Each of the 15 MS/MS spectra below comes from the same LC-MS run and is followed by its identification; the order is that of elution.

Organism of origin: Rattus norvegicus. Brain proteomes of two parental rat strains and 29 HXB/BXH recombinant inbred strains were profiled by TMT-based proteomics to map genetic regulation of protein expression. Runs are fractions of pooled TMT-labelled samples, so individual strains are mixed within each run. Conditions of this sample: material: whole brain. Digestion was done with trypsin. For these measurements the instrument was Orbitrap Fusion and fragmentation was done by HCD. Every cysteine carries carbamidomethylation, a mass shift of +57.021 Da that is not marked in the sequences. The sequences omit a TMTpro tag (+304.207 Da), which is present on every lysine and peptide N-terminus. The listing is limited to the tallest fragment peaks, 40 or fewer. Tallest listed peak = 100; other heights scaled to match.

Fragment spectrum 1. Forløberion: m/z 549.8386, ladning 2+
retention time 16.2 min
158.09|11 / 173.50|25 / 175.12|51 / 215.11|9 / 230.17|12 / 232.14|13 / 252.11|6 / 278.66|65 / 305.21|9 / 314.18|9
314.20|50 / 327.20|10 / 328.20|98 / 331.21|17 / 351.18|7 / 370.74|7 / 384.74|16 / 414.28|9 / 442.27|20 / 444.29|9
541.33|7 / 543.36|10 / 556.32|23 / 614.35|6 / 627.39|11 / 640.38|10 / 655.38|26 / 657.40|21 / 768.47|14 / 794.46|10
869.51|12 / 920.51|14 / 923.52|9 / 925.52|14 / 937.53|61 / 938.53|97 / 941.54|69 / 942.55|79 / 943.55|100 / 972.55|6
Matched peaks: 175.12 [y1]; 232.14 [y2]; 331.21 [y3]; 444.29 [y4]; 543.36 [y5]; 657.40 [y6]; 442.27 [b1]; 556.32 [b2]; 655.38 [b3]; 768.47 [b4]; 384.74 [b4++]; 158.09 [y1-NH3]; 215.11 [y2-NH3]; 314.18 [y3-NH3]; 640.38 [y6-NH3]; 414.28 [a1]; 627.39 [a3]; 541.33 [p-NH3++]; 327.20 [NVI internal]; 305.21 [intact tag]
Peptide call: HNVIVGR - secure

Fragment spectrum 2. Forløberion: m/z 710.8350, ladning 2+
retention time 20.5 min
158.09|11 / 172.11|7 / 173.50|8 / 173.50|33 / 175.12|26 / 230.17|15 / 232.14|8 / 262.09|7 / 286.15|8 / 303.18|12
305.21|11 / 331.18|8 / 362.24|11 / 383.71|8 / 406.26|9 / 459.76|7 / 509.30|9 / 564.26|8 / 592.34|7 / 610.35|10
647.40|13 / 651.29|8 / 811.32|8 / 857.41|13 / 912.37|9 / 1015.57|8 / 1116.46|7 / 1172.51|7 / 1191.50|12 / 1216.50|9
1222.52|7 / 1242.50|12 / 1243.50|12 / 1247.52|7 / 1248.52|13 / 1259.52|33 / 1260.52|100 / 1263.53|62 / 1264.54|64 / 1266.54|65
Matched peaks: 175.12 [y1]; 232.14 [y2]; 303.18 [y3]; 564.26 [y5]; 651.29 [y6]; 811.32 [y7]; 912.37 [y8]; 362.24 [b1]; 509.30 [b2]; 610.35 [b3]; 857.41 [b5]; 158.09 [y1-NH3]; 286.15 [y3-NH3]; 592.34 [b3-H2O]; 305.21 [intact tag]
Peptide call: GFTCSCTAGR - secure

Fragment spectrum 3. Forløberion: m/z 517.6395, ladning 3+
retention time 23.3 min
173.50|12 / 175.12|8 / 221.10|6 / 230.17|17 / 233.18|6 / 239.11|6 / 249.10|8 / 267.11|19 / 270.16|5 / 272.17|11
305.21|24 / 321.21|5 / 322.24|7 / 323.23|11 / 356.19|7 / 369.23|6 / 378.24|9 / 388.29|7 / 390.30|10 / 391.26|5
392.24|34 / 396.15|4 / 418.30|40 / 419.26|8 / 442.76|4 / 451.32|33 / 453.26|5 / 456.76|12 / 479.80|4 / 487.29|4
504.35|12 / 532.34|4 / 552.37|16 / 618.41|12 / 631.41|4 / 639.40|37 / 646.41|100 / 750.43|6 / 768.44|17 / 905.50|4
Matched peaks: 451.32 [y1]; 552.37 [y2]; 639.40 [y3]; 768.44 [y4]; 905.50 [y5]; 453.26 [y5++]; 418.30 [b1]; 646.41 [b3]; 392.24 [b4++]; 456.76 [b5++]; 750.43 [y4-H2O]; 390.30 [a1]; 618.41 [a3]; 239.11 [EH-CO internal]; 249.10 [EH-H2O internal]; 267.11 [EH internal]; 396.15 [EHE internal]; 305.21 [intact tag]
Peptide call: LVEHESTK - secure

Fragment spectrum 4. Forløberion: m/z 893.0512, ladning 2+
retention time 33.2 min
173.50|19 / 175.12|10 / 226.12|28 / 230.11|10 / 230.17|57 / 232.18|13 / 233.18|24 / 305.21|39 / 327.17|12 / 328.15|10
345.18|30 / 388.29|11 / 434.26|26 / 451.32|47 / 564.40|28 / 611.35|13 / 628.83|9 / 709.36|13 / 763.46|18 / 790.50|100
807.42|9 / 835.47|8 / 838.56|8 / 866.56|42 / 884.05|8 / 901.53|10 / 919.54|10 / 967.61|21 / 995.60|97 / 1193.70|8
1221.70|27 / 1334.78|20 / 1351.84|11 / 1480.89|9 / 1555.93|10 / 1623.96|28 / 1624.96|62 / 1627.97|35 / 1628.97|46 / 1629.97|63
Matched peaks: 451.32 [y1]; 564.40 [y2]; 790.50 [y4]; 919.54 [y5]; 1351.84 [y6]; 434.26 [b1]; 866.56 [b2]; 995.60 [b3]; 1221.70 [b5]; 611.35 [b5++]; 1334.78 [b6]; 901.53 [y5-H2O]; 838.56 [a2]; 967.61 [a3]; 1193.70 [a5]; 884.05 [p-H2O++]; 305.21 [intact tag]
Peptide call: EKEPELK - probable

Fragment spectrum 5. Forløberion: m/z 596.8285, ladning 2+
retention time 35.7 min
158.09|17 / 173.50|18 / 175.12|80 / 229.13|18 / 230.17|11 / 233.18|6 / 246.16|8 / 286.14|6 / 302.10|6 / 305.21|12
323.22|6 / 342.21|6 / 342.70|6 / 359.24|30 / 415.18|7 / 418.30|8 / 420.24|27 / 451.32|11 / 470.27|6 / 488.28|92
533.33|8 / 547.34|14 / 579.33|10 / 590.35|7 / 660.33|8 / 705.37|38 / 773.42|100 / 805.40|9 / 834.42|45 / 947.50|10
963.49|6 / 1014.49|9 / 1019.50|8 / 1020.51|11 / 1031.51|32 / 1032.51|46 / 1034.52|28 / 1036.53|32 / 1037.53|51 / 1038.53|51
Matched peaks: 175.12 [y1]; 246.16 [y2]; 359.24 [y3]; 488.28 [y4]; 660.33 [y6]; 773.42 [y7]; 420.24 [b1]; 533.33 [b2]; 590.35 [b3]; 705.37 [b4]; 834.42 [b5]; 947.50 [b6]; 158.09 [y1-NH3]; 229.13 [y2-NH3]; 342.21 [y3-NH3]; 470.27 [y4-H2O]; 286.14 [LGD internal]; 302.10 [GDE internal]; 415.18 [LGDE internal]; 305.21 [intact tag]
Peptide call: DLGDELAR - secure

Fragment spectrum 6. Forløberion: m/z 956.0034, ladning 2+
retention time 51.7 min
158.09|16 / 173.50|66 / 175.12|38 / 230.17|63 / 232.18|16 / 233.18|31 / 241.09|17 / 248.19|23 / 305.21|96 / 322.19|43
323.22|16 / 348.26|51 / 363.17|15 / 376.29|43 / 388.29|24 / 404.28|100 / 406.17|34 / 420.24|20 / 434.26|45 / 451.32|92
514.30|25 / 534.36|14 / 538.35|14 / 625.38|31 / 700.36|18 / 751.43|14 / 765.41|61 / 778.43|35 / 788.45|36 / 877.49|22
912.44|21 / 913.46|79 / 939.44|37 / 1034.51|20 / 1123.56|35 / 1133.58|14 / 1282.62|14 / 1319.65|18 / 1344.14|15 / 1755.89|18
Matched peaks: 451.32 [y1]; 538.35 [y2]; 625.38 [y3]; 788.45 [y4]; 1034.51 [y6]; 1133.58 [y7]; 1319.65 [y9]; 404.28 [b1]; 778.43 [b5]; 877.49 [b6]; 1123.56 [b8]; 376.29 [a1]; 305.21 [intact tag]
Peptide call: VSTGEVMDYSSK - secure

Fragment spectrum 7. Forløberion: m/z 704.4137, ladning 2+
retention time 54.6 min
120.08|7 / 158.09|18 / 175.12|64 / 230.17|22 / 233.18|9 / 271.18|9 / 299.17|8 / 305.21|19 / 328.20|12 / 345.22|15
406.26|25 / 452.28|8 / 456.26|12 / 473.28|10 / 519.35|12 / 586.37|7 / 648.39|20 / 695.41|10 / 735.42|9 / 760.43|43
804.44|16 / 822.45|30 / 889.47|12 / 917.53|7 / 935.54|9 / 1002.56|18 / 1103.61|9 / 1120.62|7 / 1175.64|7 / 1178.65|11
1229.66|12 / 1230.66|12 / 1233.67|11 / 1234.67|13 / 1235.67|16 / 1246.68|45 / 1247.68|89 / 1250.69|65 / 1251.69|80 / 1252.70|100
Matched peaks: 175.12 [y1]; 345.22 [y3]; 473.28 [y4]; 586.37 [y5]; 760.43 [y7]; 889.47 [y8]; 1002.56 [y9]; 406.26 [b1]; 519.35 [b2]; 648.39 [b3]; 735.42 [b4]; 822.45 [b5]; 935.54 [b6]; 1120.62 [b8]; 158.09 [y1-NH3]; 271.18 [y2-NH3]; 328.20 [y3-NH3]; 456.26 [y4-NH3]; 804.44 [b5-H2O]; 917.53 [b6-H2O]; 695.41 [p-H2O++]; 299.17 [IQG internal]; 305.21 [intact tag]
Peptide call: TLESSIQGLR - probable

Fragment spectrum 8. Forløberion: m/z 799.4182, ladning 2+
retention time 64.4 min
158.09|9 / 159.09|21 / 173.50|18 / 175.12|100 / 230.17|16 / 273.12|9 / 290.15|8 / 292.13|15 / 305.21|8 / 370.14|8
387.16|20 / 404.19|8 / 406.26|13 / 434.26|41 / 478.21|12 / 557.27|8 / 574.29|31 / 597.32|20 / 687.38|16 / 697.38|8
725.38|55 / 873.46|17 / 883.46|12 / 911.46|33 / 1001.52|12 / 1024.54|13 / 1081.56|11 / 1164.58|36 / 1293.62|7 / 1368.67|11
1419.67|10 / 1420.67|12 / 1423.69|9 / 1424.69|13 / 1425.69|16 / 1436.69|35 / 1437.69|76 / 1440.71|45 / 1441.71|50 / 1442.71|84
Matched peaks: 175.12 [y1]; 290.15 [y2]; 404.19 [y3]; 574.29 [y5]; 687.38 [y6]; 873.46 [y7]; 1001.52 [y8]; 1164.58 [y9]; 434.26 [b1]; 597.32 [b2]; 725.38 [b3]; 911.46 [b4]; 1024.54 [b5]; 1081.56 [b6]; 158.09 [y1-NH3]; 273.12 [y2-NH3]; 387.16 [y3-NH3]; 557.27 [y5-NH3]; 406.26 [a1]; 697.38 [a3]; 883.46 [a4]; 292.13 [YQ internal]; 478.21 [YQW internal]; 159.09 [imm W]; 305.21 [intact tag]
Peptide call: EYQWIGLNDR - secure

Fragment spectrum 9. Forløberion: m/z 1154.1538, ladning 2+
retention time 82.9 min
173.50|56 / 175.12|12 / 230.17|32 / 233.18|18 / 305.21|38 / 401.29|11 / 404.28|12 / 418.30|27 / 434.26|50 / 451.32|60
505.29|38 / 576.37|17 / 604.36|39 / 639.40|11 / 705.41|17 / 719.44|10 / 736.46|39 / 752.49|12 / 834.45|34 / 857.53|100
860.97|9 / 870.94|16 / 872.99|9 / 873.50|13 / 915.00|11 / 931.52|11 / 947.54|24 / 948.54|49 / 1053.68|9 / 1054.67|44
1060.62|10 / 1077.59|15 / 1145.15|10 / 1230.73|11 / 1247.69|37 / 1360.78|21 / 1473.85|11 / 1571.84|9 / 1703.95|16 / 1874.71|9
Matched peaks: 451.32 [y1]; 736.46 [y3]; 948.54 [y5]; 1077.59 [y6]; 1247.69 [y8]; 1360.78 [y9]; 1473.85 [y10]; 1703.95 [y12]; 434.26 [b1]; 505.29 [b2]; 604.36 [b3]; 705.41 [b4]; 834.45 [b5]; 947.54 [b6]; 1060.62 [b7]; 1230.73 [b9]; 1571.84 [b12]; 719.44 [y3-NH3]; 931.52 [y5-NH3]; 576.37 [a3]; 1145.15 [p-H2O++]; 305.21 [intact tag]
Peptide call: EAVTEILGIEPDREK - secure

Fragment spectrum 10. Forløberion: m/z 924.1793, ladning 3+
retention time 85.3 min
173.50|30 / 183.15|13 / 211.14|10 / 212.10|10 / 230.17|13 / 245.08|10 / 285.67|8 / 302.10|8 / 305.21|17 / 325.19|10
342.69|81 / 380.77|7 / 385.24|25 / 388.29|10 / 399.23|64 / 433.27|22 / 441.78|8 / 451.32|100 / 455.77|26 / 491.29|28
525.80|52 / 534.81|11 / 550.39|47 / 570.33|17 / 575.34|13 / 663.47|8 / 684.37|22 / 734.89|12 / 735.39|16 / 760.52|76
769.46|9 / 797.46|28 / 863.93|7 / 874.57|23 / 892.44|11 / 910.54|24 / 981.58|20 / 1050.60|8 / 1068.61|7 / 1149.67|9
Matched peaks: 451.32 [y1]; 550.39 [y2]; 663.47 [y3]; 760.52 [y4]; 380.77 [y4++]; 874.57 [y5]; 433.27 [b1]; 570.33 [b2]; 285.67 [b2++]; 684.37 [b3]; 342.69 [b3++]; 797.46 [b4]; 399.23 [b4++]; 910.54 [b5]; 455.77 [b5++]; 981.58 [b6]; 491.29 [b6++]; 1068.61 [b7]; 534.81 [b7++]; 734.89 [b11++]; 863.93 [b13++]; 892.44 [b14++]; 1050.60 [b7-H2O]; 525.80 [b7-H2O++]; 1149.67 [b8-H2O]; 575.34 [b8-H2O++]; 769.46 [a4]; 183.15 [PL-CO internal]; 211.14 [PL internal]; 212.10 [NP internal]; 245.08 [ED internal]; 302.10 [GED internal]; 325.19 [INP internal]; 305.21 [intact tag]; 735.39 [b11++ 13C]
Peptide call: QHNILASVGEDEEGINPLVK - secure

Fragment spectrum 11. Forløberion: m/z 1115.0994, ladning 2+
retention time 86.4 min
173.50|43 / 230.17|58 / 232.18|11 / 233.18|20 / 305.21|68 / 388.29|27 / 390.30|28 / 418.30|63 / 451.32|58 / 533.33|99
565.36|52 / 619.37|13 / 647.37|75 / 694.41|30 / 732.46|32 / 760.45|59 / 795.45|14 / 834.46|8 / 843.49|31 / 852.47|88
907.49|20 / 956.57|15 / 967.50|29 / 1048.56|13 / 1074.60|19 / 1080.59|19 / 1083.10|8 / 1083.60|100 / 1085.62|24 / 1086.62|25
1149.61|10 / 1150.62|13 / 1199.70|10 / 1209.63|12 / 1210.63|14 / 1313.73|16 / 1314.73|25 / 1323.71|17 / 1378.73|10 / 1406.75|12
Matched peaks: 451.32 [y1]; 565.36 [y2]; 694.41 [y3]; 795.45 [y4]; 852.47 [y5]; 967.50 [y6]; 1080.59 [y7]; 1209.63 [y8]; 418.30 [b1]; 533.33 [b2]; 647.37 [b3]; 760.45 [b4]; 907.49 [b5]; 1149.61 [b7]; 834.46 [y5-H2O]; 843.49 [b5-CH4SO]; 956.57 [b6-CH4SO]; 1085.62 [b7-CH4SO]; 1313.73 [b9-CH4SO]; 390.30 [a1]; 619.37 [a3]; 732.46 [a4]; 1083.10 [p-CH4SO++]; 305.21 [intact tag]; 1086.62 [b7-CH4SO 13C]; 1150.62 [b7 13C]; 1210.63 [y8 13C]; 1314.73 [b9-CH4SO 13C]
Peptide call: LDNLM(ox)LELDGTENK - secure

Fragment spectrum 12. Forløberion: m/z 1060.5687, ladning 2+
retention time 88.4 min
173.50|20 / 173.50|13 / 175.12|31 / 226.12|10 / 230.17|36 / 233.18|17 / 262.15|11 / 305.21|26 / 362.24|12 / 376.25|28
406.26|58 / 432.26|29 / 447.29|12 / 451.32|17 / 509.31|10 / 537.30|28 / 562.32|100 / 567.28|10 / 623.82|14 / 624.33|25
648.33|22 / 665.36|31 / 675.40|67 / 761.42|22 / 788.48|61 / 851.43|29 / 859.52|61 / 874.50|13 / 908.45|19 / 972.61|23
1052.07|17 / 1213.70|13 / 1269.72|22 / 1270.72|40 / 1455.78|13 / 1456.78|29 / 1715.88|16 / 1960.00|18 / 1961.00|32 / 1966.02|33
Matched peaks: 175.12 [y1]; 262.15 [y2]; 432.26 [y4]; 648.33 [y6]; 761.42 [y7]; 874.50 [y8]; 1269.72 [y12]; 1455.78 [y14]; 406.26 [b1]; 537.30 [b2]; 665.36 [b3]; 851.43 [b5]; 908.45 [b6]; 509.31 [a2]; 305.21 [intact tag]
Peptide call: TMQGEGPQLLLSEAVSR - secure

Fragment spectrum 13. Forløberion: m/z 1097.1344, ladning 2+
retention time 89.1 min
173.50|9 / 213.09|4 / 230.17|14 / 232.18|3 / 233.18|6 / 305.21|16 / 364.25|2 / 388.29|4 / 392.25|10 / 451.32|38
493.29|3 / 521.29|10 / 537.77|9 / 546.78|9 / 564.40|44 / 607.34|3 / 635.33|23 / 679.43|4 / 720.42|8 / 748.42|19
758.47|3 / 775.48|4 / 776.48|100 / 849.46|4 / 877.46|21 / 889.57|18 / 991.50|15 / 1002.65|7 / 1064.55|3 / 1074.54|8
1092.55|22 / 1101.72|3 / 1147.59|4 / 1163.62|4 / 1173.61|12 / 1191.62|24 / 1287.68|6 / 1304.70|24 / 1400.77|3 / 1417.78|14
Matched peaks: 451.32 [y1]; 564.40 [y2]; 679.43 [y3]; 776.48 [y4]; 889.57 [y5]; 1002.65 [y6]; 1101.72 [y7]; 392.25 [b1]; 521.29 [b2]; 635.33 [b3]; 748.42 [b4]; 877.46 [b5]; 991.50 [b6]; 1092.55 [b7]; 1191.62 [b8]; 1304.70 [b9]; 1417.78 [b10]; 758.47 [y4-H2O]; 1074.54 [b7-H2O]; 1173.61 [b8-H2O]; 1287.68 [b9-NH3]; 1400.77 [b10-NH3]; 364.25 [a1]; 493.29 [a2]; 607.34 [a3]; 720.42 [a4]; 849.46 [a5]; 1064.55 [a7]; 1163.62 [a8]; 213.09 [PD internal]; 305.21 [intact tag]
Peptide call: SENLENTVIIPDIK - secure

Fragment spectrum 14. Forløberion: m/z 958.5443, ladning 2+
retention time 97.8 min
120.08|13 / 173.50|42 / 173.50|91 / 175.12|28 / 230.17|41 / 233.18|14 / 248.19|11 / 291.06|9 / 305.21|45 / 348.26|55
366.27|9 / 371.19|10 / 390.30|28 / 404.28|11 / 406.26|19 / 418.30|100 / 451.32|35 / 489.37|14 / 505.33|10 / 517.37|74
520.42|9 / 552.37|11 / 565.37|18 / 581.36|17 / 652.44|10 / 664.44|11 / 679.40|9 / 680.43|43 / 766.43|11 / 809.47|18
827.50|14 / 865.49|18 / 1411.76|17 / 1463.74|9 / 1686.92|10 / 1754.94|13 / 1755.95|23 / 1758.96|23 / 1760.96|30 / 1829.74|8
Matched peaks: 175.12 [y1]; 809.47 [y6]; 1411.76 [y12]; 406.26 [b1]; 505.33 [b2]; 679.40 [b4]; 766.43 [b5]; 865.49 [b6]; 120.08 [imm F]; 305.21 [intact tag]
Peptide call: TVSSSVIEQLFFVR - probable

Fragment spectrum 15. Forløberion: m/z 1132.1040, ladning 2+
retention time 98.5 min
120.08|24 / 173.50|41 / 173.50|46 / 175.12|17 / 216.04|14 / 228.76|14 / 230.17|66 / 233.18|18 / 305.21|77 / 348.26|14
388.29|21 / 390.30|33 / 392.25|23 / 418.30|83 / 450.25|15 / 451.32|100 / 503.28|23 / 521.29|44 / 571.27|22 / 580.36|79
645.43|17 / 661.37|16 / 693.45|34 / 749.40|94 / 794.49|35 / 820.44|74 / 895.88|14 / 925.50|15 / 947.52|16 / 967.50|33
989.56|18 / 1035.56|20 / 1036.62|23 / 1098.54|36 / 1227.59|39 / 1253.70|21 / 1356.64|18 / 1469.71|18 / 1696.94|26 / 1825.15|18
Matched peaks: 451.32 [y1]; 580.36 [y2]; 693.45 [y3]; 794.49 [y4]; 1036.62 [y6]; 392.25 [b1]; 521.29 [b2]; 749.40 [b4]; 820.44 [b5]; 967.50 [b6]; 1098.54 [b7]; 1227.59 [b8]; 1356.64 [b9]; 1469.71 [b10]; 503.28 [b2-H2O]; 120.08 [imm F]; 305.21 [intact tag]
Peptide call: SELDAFMEELTLEK - secure